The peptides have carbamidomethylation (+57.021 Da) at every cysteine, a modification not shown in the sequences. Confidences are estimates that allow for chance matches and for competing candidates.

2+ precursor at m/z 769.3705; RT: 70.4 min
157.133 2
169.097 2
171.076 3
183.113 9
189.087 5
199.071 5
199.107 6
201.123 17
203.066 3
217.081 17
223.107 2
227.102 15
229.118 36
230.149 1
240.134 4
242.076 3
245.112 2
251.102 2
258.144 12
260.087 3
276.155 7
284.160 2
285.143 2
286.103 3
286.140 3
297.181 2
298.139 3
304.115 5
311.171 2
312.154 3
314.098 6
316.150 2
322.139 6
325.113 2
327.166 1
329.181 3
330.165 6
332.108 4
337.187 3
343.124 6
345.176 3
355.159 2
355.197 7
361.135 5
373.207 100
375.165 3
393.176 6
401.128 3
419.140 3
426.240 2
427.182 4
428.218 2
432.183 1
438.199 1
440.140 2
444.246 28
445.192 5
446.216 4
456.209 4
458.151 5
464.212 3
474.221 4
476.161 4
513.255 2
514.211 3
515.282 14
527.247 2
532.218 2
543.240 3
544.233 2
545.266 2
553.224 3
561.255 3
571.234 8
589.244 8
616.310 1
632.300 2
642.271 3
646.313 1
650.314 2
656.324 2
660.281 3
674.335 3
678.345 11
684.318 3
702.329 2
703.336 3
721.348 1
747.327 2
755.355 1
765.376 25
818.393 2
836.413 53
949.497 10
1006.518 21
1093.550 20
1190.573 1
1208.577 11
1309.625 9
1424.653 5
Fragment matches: 373.21 [y3], 836.41 [y8], 229.12 [b2], 444.25 [y4], 765.38 [y7], 1006.52 [y10], 1093.55 [y11], 217.08 [internal DT], 201.12 [a2], 227.10 [internal PE], 515.28 [y5], 258.14 [y2-H2O], 678.35 [y6], 1208.58 [y12], 949.50 [y9], 1309.63 [y13], 571.23 [b6-H2O], 589.24 [b6], 276.16 [y2], 355.20 [y3-H2O], 330.17 [b3], 314.10 [internal DTD-H2O], 393.18 [internal ASYA], 199.11 [internal PE-CO], 322.14 [internal ASY], 445.19 [b4], 304.12 [internal TDS], 1424.65 [y14], 189.09 [internal DT-CO], 199.07 [internal DT-H2O], 361.14 [internal TDSG], 332.11 [internal DTD], 427.18 [b4-H2O], 240.13 [internal AAP], 561.26 [a6], 312.15 [b3-H2O], 260.09 [internal DSG], 286.10 [internal TDS-H2O], 298.14 [internal APE], 242.08 [internal DSG-H2O], 514.21 [b5-H2O], 419.14 [internal DTDS], 684.32 [b7-H2O], 203.07 [internal DS], 674.34 [a7], 329.18 [internal SGIA], 702.33 [b7], 532.22 [b5], 223.11 [internal SY-CO], 169.10 [internal AP], 251.10 [internal SY], 755.36 [b8-H2O], 646.31 [y13-H2O++], 1190.57 [y12-H2O]
Peptide matches:
* LDTDSGIASYAAPEK [confident, 99%]
PTMs: none; Backbone bonds with an ion: 13 of 14; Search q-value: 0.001; Measured neutral mass: 1536.726 Da; Peptide ends: one end was not made by the enzyme

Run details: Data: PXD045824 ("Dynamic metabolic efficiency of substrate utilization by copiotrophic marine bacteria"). Species listed for the study: Alteromonas macleodii and Ruegeria pomeroyi DSS-3. The protease used was trypsin. Data were collected on Orbitrap Fusion.